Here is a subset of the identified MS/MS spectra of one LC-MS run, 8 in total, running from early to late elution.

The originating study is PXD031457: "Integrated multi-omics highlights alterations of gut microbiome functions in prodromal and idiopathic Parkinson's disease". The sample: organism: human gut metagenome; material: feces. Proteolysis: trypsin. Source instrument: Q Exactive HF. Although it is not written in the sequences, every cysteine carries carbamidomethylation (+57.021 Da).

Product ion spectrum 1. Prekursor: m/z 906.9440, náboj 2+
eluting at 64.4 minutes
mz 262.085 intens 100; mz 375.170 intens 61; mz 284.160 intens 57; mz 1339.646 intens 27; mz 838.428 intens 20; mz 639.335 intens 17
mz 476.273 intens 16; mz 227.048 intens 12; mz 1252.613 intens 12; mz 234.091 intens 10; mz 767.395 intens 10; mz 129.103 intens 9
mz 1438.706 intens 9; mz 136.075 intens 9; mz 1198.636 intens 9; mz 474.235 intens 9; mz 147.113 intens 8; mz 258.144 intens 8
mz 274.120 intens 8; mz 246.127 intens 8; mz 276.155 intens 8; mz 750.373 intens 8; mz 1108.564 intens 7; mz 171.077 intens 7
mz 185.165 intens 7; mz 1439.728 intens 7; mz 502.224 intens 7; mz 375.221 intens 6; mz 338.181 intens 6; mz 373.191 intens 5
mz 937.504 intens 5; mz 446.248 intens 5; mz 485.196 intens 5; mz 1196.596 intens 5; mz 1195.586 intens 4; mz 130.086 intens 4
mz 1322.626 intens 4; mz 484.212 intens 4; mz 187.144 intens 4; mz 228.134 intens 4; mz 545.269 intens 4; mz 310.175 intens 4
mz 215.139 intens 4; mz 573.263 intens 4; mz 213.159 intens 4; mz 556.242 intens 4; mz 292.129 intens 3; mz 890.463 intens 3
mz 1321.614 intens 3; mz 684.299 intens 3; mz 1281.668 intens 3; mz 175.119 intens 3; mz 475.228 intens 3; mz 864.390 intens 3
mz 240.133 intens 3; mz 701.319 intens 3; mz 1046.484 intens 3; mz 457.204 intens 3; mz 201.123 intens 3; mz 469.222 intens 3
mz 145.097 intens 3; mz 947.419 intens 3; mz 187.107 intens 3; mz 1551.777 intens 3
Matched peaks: 147.113 -> y(1); 276.155 -> y(2); 375.221 -> y(3); 476.273 -> y(4); 639.335 -> y(5); 767.395 -> y(6); 838.428 -> y(7); 937.504 -> y(8); 1108.564 -> y(10); 1195.586 -> y(11); 1252.613 -> y(12); 1339.646 -> y(13); 1438.706 -> y(14); 1551.777 -> y(15); 262.085 -> b(2); 375.170 -> b(3); 474.235 -> b(4); 1046.484 -> b(11); 129.103 -> y(1)-H2O; 130.086 -> y(1)-NH3; 258.144 -> y(2)-H2O; 750.373 -> y(6)-NH3; 1321.614 -> y(13)-H2O; 1322.626 -> y(13)-NH3; 234.091 -> a(2); 185.165 -> internal LV-CO; 187.107 -> internal VS; 201.123 -> internal TV; 213.159 -> internal LV; 246.127 -> internal CL-CO; 274.120 -> internal CL; 292.129 -> internal QY; 373.191 -> internal CLV; 136.075 -> imm Y; 1196.596 -> y(11) isotope
Rank 1: TCLVSGSGNVAQYTVEK
Chance of being right: 99%
Calculated monoisotopic mass: 1811.8724 Da
Mass error: +0.6 ppm
Bond coverage: 14 of 16
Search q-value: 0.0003

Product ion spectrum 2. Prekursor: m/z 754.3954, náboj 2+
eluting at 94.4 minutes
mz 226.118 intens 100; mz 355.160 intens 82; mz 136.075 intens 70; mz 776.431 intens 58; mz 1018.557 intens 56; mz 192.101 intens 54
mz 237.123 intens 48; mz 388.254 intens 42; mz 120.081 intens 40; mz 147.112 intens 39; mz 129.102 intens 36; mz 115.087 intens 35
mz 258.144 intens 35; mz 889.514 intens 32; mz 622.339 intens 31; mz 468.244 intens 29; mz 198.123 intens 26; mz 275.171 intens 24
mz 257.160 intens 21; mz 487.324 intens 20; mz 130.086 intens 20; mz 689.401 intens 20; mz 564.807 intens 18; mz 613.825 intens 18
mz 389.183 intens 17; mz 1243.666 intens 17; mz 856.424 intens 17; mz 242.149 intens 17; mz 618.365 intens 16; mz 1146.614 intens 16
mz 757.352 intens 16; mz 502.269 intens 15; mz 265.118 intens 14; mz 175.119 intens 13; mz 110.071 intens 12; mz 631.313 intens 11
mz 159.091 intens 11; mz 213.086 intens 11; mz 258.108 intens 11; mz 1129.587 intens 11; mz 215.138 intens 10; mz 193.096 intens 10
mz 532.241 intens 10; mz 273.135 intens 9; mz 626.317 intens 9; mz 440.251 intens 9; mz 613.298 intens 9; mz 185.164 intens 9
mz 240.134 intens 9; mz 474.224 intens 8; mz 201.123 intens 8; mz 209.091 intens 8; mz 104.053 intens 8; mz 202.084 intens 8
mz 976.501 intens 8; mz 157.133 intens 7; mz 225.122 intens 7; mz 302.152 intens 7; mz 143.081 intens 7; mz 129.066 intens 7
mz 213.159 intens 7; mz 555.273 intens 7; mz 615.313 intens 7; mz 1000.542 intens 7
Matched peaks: 147.112 -> y(1); 275.171 -> y(2); 388.254 -> y(3); 487.324 -> y(4); 618.365 -> y(5); 689.401 -> y(6); 776.431 -> y(7); 889.514 -> y(8); 1018.557 -> y(9); 1146.614 -> y(10); 1243.666 -> y(11); 622.339 -> y(11)(2+); 265.118 -> b(2); 129.102 -> y(1)-H2O; 130.086 -> y(1)-NH3; 257.160 -> y(2)-H2O; 258.144 -> y(2)-NH3; 1000.542 -> y(9)-H2O; 1129.587 -> y(10)-NH3; 564.807 -> y(10)-H2O(2+); 613.825 -> y(11)-NH3(2+); 237.123 -> a(2); 185.164 -> internal VL-CO; 198.123 -> internal PQ-CO; 201.123 -> internal IS; 213.159 -> internal VL; 226.118 -> internal PQ; 242.149 -> internal LQ; 258.108 -> internal QE; 302.152 -> internal AMV; 355.160 -> internal PQE; 389.183 -> internal SAMV; 468.244 -> internal PQEI; 555.273 -> internal PQEIS; 626.317 -> internal PQEISA; 104.053 -> imm M; 136.075 -> imm Y
Rank 1: YTPQEISAMVLQK
Chance of being right: 99%
Calculated monoisotopic mass: 1506.7752 Da
Mass error: +0.7 ppm
Bond coverage: 11 of 12
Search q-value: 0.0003

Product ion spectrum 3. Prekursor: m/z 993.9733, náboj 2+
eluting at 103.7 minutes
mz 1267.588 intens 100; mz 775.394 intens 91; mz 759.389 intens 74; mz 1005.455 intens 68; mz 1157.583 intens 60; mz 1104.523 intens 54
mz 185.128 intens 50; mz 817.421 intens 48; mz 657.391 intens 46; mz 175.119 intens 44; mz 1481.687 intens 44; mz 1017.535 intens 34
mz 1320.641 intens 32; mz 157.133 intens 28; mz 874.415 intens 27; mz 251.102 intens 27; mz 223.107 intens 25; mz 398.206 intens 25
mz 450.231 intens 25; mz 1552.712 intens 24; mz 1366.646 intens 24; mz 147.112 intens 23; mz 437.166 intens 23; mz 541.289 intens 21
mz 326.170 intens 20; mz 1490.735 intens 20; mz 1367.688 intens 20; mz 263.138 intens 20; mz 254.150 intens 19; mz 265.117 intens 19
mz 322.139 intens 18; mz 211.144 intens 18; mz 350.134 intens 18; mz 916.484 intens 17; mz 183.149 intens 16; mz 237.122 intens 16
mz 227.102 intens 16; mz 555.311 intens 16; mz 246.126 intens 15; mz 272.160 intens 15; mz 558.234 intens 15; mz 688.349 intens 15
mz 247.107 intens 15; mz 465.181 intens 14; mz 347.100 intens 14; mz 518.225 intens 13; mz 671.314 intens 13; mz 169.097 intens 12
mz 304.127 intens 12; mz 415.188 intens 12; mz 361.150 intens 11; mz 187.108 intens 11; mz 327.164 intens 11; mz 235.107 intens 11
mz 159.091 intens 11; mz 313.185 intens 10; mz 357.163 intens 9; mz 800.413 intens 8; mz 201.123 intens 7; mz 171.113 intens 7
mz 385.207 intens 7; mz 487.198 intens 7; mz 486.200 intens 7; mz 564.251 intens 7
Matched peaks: 175.119 -> y(1); 688.349 -> y(6); 759.389 -> y(7); 874.415 -> y(8); 1005.455 -> y(9); 1104.523 -> y(10); 1267.588 -> y(11); 1366.646 -> y(12); 1481.687 -> y(13); 1552.712 -> y(14); 185.128 -> b(2); 272.160 -> b(3); 254.150 -> b(3)-H2O; 157.133 -> a(2); 304.127 -> internal ASY-H2O; 322.139 -> internal ASY; 350.134 -> internal YAD; 437.166 -> internal SYAD; 465.181 -> internal MDAF
Rank 1: LASYADVYVMDAFGTAHR
Chance of being right: 99%
Calculated monoisotopic mass: 1985.9305 Da
Mass error: +0.8 ppm
Bond coverage: 12 of 17
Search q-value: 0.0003

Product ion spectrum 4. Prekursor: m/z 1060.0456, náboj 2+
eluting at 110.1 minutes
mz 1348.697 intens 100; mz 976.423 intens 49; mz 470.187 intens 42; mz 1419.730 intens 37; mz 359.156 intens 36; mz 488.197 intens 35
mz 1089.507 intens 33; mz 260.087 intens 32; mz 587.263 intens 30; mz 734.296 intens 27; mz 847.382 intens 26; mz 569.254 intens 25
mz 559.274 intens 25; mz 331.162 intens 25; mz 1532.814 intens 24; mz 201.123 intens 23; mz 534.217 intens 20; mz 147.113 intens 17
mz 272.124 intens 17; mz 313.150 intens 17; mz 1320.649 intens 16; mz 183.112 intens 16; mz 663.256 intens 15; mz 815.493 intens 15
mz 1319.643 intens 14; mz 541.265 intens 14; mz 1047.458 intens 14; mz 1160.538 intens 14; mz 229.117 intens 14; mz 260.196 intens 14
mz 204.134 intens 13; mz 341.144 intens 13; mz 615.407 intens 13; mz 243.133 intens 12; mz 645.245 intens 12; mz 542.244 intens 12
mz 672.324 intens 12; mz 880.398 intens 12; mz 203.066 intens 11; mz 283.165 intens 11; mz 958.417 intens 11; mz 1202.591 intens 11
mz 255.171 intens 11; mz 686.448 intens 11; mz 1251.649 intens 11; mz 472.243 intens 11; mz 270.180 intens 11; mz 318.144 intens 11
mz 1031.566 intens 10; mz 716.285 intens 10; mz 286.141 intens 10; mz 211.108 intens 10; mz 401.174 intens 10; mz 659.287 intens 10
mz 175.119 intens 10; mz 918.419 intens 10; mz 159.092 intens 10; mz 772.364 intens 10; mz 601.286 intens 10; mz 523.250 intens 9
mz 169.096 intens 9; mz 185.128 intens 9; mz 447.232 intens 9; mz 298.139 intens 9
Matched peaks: 147.113 -> y(1); 260.196 -> y(2); 615.407 -> y(5); 686.448 -> y(6); 815.493 -> y(7); 1031.566 -> y(9); 1251.649 -> y(11); 1348.697 -> y(12); 1419.730 -> y(13); 1532.814 -> y(14); 229.117 -> b(2); 488.197 -> b(5); 587.263 -> b(6); 211.108 -> b(2)-H2O; 298.139 -> b(3)-H2O; 470.187 -> b(5)-H2O; 569.254 -> b(6)-H2O; 201.123 -> a(2); 559.274 -> a(6); 260.087 -> internal SDG; 270.180 -> internal GVI; 272.124 -> internal DGV; 318.144 -> internal PGY; 359.156 -> internal VSDG; 534.217 -> internal PGYTD
Rank 1: EVSDGVIAPGYTDEALEILK
Chance of being right: 99%
Calculated monoisotopic mass: 2118.0732 Da
Mass error: +1.6 ppm
Bond coverage: 12 of 19
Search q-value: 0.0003

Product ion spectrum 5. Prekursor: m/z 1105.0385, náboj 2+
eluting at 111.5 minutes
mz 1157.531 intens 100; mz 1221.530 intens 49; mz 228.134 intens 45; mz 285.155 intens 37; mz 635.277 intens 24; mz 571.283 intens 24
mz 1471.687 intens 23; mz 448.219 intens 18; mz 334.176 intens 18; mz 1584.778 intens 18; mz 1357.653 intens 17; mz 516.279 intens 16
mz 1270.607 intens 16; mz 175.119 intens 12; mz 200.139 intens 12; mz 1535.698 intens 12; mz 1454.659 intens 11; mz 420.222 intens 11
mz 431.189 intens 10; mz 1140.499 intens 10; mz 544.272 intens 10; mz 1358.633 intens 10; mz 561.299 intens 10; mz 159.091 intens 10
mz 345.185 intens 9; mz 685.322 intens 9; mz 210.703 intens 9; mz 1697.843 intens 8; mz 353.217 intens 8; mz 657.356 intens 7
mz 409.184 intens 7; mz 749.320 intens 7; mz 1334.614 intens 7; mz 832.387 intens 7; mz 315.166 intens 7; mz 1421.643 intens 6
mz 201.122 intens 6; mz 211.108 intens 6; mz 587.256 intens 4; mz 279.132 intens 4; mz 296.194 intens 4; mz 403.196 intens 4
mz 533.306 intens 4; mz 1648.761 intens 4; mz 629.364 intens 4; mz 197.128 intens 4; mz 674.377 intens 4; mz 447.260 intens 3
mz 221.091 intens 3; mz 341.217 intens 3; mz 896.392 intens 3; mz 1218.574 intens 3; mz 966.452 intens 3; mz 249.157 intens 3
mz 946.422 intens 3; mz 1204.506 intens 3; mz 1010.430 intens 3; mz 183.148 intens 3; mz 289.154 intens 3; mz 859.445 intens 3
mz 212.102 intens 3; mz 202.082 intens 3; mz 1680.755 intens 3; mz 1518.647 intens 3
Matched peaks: 175.119 -> y(1); 409.184 -> y(3); 635.277 -> y(5); 749.320 -> y(6); 896.392 -> y(7); 1010.430 -> y(8); 1221.530 -> y(10); 1334.614 -> y(11); 1421.643 -> y(12); 1535.698 -> y(13); 1648.761 -> y(14); 228.134 -> b(2); 285.155 -> b(3); 448.219 -> b(4); 561.299 -> b(5); 674.377 -> b(6); 345.185 -> y(3)-CH4SO; 571.283 -> y(5)-CH4SO; 685.322 -> y(6)-CH4SO; 832.387 -> y(7)-CH4SO; 1157.531 -> y(10)-CH4SO; 1204.506 -> y(10)-NH3; 1270.607 -> y(11)-CH4SO; 1357.653 -> y(12)-CH4SO; 1471.687 -> y(13)-CH4SO; 1518.647 -> y(13)-NH3; 1584.778 -> y(14)-CH4SO; 211.108 -> b(2)-NH3; 431.189 -> b(4)-NH3; 544.272 -> b(5)-NH3; 657.356 -> b(6)-NH3; 200.139 -> a(2); 420.222 -> a(4); 533.306 -> a(5); 201.122 -> internal SL; 202.082 -> internal NS; 212.102 -> internal PN; 221.091 -> internal GY; 315.166 -> internal LNS; 334.176 -> internal LGY; 341.217 -> internal LLN; 447.260 -> internal LGYL; 587.256 -> internal PNNFN
Rank 1: NLGYLLNSLPNNFNPESM[Oxidation]R
Chance of being right: 99%
Calculated monoisotopic mass: 2208.0634 Da
Mass error: -0.4 ppm
Bond coverage: 14 of 18
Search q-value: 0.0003

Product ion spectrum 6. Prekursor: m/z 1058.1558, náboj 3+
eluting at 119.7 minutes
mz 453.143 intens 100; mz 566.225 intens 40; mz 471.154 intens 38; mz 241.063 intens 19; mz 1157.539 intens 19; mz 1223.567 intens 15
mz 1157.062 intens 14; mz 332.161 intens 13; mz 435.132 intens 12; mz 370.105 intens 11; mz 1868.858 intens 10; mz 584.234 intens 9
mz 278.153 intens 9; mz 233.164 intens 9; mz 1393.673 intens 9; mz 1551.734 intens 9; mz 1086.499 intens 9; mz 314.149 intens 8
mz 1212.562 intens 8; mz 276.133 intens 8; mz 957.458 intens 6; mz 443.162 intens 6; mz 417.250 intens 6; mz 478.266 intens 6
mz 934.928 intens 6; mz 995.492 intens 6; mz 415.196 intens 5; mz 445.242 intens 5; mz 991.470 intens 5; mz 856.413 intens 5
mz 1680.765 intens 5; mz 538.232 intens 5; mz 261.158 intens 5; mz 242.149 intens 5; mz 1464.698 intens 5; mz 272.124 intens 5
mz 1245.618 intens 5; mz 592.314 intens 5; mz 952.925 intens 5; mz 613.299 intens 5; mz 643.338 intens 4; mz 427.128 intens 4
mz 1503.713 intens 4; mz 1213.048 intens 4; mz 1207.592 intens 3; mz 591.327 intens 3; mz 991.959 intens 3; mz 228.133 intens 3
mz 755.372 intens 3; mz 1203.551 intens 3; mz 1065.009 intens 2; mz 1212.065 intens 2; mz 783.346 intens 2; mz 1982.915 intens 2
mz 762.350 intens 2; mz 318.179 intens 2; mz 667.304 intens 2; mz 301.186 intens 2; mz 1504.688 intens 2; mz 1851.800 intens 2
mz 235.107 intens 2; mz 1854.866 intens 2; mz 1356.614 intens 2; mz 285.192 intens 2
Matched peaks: 278.153 -> y(2); 478.266 -> y(4); 592.314 -> y(5); 755.372 -> y(6); 856.413 -> y(7); 957.458 -> y(8); 1086.499 -> y(9); 1223.567 -> y(10); 1393.673 -> y(12); 1464.698 -> y(13); 1868.858 -> y(17); 934.928 -> y(17)(2+); 762.350 -> b(6); 1851.800 -> y(17)-NH3; 1504.688 -> b(27)-H2O(2+)
Rank 1: CPEVLYQPSMVGM[Oxidation]EAAGIHETTYNSIMK
Chance of being right: 90%
Calculated monoisotopic mass: 3171.4385 Da
Mass error: +2.2 ppm
Bond coverage: 12 of 27
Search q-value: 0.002

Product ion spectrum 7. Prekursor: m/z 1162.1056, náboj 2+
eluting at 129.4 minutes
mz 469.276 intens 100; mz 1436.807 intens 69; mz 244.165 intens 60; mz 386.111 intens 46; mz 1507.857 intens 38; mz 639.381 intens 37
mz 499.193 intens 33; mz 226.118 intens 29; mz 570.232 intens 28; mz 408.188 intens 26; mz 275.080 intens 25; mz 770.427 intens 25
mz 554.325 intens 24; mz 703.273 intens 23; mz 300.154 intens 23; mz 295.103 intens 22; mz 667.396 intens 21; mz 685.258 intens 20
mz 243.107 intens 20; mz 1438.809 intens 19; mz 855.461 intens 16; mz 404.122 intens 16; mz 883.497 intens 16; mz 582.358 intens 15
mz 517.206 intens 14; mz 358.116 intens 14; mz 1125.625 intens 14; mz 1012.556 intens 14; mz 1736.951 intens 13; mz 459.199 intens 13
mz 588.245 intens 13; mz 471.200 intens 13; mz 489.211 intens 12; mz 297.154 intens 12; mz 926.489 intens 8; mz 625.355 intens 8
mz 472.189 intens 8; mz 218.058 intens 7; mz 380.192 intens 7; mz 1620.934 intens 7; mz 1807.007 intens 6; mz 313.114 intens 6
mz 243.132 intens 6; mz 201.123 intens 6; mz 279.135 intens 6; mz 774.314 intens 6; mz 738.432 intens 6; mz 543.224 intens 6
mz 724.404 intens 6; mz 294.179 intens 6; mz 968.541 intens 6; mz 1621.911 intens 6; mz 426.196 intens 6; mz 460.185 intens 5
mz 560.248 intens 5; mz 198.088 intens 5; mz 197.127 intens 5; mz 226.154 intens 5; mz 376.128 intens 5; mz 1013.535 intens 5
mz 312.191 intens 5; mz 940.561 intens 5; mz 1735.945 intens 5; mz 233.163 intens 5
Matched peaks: 244.165 -> y(2); 469.276 -> y(4); 582.358 -> y(5); 639.381 -> y(6); 770.427 -> y(7); 883.497 -> y(8); 1012.556 -> y(9); 1125.625 -> y(10); 1436.807 -> y(13); 1507.857 -> y(14); 1620.934 -> y(15); 1735.945 -> y(16); 1807.007 -> y(17); 404.122 -> b(4); 517.206 -> b(5); 588.245 -> b(6); 703.273 -> b(7); 226.154 -> y(2)-H2O; 386.111 -> b(4)-H2O; 499.193 -> b(5)-H2O; 570.232 -> b(6)-H2O; 685.258 -> b(7)-H2O; 376.128 -> a(4); 489.211 -> a(5); 560.248 -> a(6); 218.058 -> internal GC; 226.118 -> internal PQ; 243.132 -> internal LE; 275.080 -> internal GGC; 294.179 -> internal PTL-H2O; 300.154 -> internal LAD; 312.191 -> internal PTL; 460.185 -> internal CLAD; 667.396 -> internal PTLLEI
Rank 1: EGGCLADIAPTLLEIMGLPQPK
Chance of being right: 99%
Calculated monoisotopic mass: 2322.1963 Da
Mass error: +0.1 ppm
Bond coverage: 14 of 21
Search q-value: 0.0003

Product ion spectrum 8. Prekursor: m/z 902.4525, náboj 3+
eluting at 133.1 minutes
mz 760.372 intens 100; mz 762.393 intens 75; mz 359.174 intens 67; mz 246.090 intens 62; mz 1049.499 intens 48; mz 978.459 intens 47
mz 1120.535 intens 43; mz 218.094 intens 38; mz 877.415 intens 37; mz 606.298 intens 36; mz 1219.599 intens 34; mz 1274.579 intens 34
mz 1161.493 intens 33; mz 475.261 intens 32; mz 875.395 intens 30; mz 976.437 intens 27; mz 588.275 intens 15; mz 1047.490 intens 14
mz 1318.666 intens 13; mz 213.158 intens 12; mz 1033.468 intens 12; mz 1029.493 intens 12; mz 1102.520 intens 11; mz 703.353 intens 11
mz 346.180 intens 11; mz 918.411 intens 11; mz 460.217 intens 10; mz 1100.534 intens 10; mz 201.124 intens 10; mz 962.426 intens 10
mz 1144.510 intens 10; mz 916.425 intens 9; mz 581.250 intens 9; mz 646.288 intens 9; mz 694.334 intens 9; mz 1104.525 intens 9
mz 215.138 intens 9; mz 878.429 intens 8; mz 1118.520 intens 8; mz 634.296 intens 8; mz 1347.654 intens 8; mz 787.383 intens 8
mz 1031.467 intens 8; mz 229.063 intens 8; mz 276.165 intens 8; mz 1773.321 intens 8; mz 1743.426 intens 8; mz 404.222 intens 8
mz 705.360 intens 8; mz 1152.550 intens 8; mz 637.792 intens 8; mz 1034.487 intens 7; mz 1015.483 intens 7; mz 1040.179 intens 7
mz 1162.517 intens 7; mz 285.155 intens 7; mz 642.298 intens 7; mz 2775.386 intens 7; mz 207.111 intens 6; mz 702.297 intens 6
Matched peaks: 276.165 -> y(2); 404.222 -> y(3); 475.261 -> y(4); 606.298 -> y(5); 705.360 -> y(6); 762.393 -> y(7); 877.415 -> y(8); 978.459 -> y(9); 1049.499 -> y(10); 1120.535 -> y(11); 1219.599 -> y(12); 1318.666 -> y(13); 246.090 -> b(2); 359.174 -> b(3); 460.217 -> b(4); 588.275 -> b(6); 918.411 -> b(9); 1161.493 -> b(12); 1274.579 -> b(13); 1102.520 -> y(11)-H2O; 229.063 -> b(2)-NH3; 218.094 -> a(2); 213.158 -> internal LV; 215.138 -> internal IT; 346.180 -> internal MIT
Rank 1: NMITGAAQMDGAILVVAATDGVMAQTR
Chance of being right: 99%
Calculated monoisotopic mass: 2704.3346 Da
Mass error: +0.4 ppm
Bond coverage: 19 of 26
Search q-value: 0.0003